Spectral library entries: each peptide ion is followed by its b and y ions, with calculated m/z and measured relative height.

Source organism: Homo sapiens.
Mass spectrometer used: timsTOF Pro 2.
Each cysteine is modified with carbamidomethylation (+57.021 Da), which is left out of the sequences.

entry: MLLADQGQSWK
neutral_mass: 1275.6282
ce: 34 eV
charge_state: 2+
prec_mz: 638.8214
mzs: [358.216,420.224,548.283,605.304,733.363,848.390,857.419,919.427,944.451,1032.511,1145.595]
intensities: [0.23,0.27,0.34,0.14,0.32,0.69,0.27,1.00,0.26,0.99,0.14]
assignment: ["b3","y3","y4","y5","y6","y7","b8","y8","b9","y9","y10"]

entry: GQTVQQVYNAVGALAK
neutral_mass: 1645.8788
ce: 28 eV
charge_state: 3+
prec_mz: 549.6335
mzs: [331.234,386.203,402.271,459.293,514.262,558.361,629.398,631.349,642.321,741.389,743.441,904.452,906.504,1005.573,1018.495,1089.532,1133.631]
intensities: [0.43,0.19,0.19,0.63,0.31,0.43,0.33,0.24,0.34,0.27,1.00,0.36,0.56,0.19,0.19,0.13,0.12]
assignment: ["y3","b4","y4","y5","b5","y6","y7","y12^2","b6","b7","y8","b8","y9","y10","b9","b10","y11"]

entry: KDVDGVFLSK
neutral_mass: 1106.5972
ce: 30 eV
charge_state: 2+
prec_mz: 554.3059
mzs: [234.145,244.129,343.198,347.229,458.225,494.297,515.246,593.366,614.314,650.387,761.383,765.414,864.483,874.467,961.499,979.509]
intensities: [0.40,0.44,0.40,0.56,0.33,0.55,0.41,0.32,0.80,1.00,0.83,0.38,0.66,0.55,0.60,0.51]
assignment: ["y2","b2","b3","y3","b4","y4","b5","y5","b6","y6","b7","y7","y8","b8","b9","y9"]

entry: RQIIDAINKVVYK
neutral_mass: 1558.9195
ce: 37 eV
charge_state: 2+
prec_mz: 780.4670
mzs: [310.176,398.251,409.245,508.313,511.335,626.362,636.408,697.399,750.451,810.483,924.526,934.572,1052.621,1151.690,1250.758,1413.821]
intensities: [0.86,0.34,0.23,0.18,0.15,0.56,0.17,0.45,0.24,1.00,0.64,0.14,0.25,0.16,0.34,0.08]
assignment: ["y2","b3","y3","y4","b4","b5","y5","b6","y6","b7","b8","y8","b9","b10","b11","b12"]

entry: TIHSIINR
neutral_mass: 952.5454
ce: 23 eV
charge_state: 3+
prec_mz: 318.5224
mzs: [370.214,402.246,439.230,515.330,602.362,739.421]
intensities: [0.77,0.23,0.45,0.53,1.00,0.61]
assignment: ["y6^2","y3","b4","y4","y5","y6"]

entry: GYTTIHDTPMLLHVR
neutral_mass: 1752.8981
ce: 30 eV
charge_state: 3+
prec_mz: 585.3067
mzs: [411.246,423.187,433.257,445.206,524.330,541.295,609.824,615.795,637.414,666.366,673.330,716.890,767.414,768.455,788.357,865.508,889.405,966.555,986.458,1081.582,1117.498,1218.641,1230.582,1343.666]
intensities: [0.85,0.17,0.39,0.21,0.46,0.43,0.61,0.40,0.39,0.42,0.19,0.58,0.86,0.32,0.13,0.25,1.00,0.42,0.11,0.11,0.26,0.23,0.23,0.13]
assignment: ["y3","b4","y7^2","b8^2","y4","y9^2","y10^2","b11^2","y5","y11^2","b6","y12^2","y13^2","y6","b7","y7","b8","y8","b9","y9","b10","y10","b11","b12"]

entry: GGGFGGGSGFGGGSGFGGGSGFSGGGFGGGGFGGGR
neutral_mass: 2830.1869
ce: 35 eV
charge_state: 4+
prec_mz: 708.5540
mzs: [346.183,433.183,463.217,490.204,493.252,550.273,563.755,577.237,607.295,634.258,664.316,665.800,709.316,721.338,766.337,781.326,868.382,868.406,895.369,925.427,982.449,1025.941,1039.423,1039.470,1096.444,1126.502,1357.556,1414.577]
intensities: [0.89,0.37,0.43,0.67,0.72,0.48,0.73,0.58,0.98,0.68,0.52,0.48,0.46,1.00,0.55,0.54,0.77,0.34,0.29,0.10,0.53,0.96,0.73,0.25,0.57,0.65,0.31,0.09]
assignment: ["y4","b6","y11^2","b7","y5","y6","y14^2","b8","y7","b9","y8","y16^2","y17^2","y9","y19^2","b10","y21^2","y10","b12","y11","y12","y26^2","b14","y13","b15","y14","b18","b19"]

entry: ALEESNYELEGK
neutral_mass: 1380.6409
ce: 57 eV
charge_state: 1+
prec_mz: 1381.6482
mzs: [443.214,446.261,644.289,738.367,807.352,852.410,936.395,1049.479,1068.484,1178.521]
intensities: [0.89,0.93,0.80,0.65,0.52,0.52,1.00,0.70,0.77,0.32]
assignment: ["b4","y4","b6","y6","b7","y7","b8","b9","y9","b10"]

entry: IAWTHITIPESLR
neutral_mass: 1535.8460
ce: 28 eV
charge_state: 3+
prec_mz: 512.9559
mzs: [301.169,375.235,504.278,533.306,601.330,609.314,676.870,712.388,714.414,722.398,815.462,928.546,1065.605]
intensities: [1.00,0.93,0.33,0.65,0.79,0.76,0.75,0.46,0.59,0.28,0.75,0.32,0.21]
assignment: ["y5^2","y3","y4","y9^2","y5","b5","y11^2","y12^2","y6","b6","y7","y8","y9"]

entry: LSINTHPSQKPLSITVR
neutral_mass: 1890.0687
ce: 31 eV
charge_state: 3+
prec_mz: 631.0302
mzs: [375.235,382.208,393.248,428.250,457.295,488.319,489.754,521.324,529.298,553.801,575.351,602.328,613.367,658.870,666.357,681.896,688.435,732.420,758.928,785.488,789.442,845.984,850.442,889.500,913.583,978.500,1041.641,1106.595,1128.674,1225.726]
intensities: [0.60,0.41,0.42,0.58,0.18,0.64,0.40,0.28,0.60,0.36,0.46,0.32,0.83,0.38,0.45,0.34,0.21,0.49,0.39,0.95,1.00,0.44,0.49,0.64,0.25,0.41,0.30,0.25,0.29,0.38]
assignment: ["y3","b7^2","y7^2","b4","y8^2","y4","b9^2","y9^2","b5","b10^2","y5","b11^2","y11^2","b12^2","b6","y12^2","y6","y13^2","b14^2","y7","y14^2","y15^2","b8","y16^2","y8","b9","y9","b10","y10","y11"]

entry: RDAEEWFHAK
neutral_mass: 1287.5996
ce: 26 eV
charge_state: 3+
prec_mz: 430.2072
mzs: [343.172,355.209,472.215,502.277,601.258,688.357,787.337,817.399,934.405,946.442]
intensities: [0.65,0.67,0.73,0.81,1.00,0.18,0.09,0.31,0.15,0.35]
assignment: ["b3","y3","b4","y4","b5","y5","b6","y6","b7","y7"]

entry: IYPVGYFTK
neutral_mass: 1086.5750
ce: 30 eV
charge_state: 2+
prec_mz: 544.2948
mzs: [374.207,395.229,473.276,558.292,615.314,714.382,811.435,840.429,974.498]
intensities: [0.15,0.20,0.09,0.25,0.52,0.61,1.00,0.15,0.14]
assignment: ["b3","y3","b4","y4","y5","y6","y7","b7","y8"]

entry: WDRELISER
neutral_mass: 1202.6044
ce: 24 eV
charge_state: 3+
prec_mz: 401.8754
mzs: [304.162,391.194,451.756,504.278,509.270,587.257,617.362,700.341,746.404,813.425]
intensities: [0.50,0.96,0.39,0.66,1.00,0.34,0.40,0.47,0.21,0.05]
assignment: ["y2","y3","y7^2","y4","y8^2","b4","y5","b5","y6","b6"]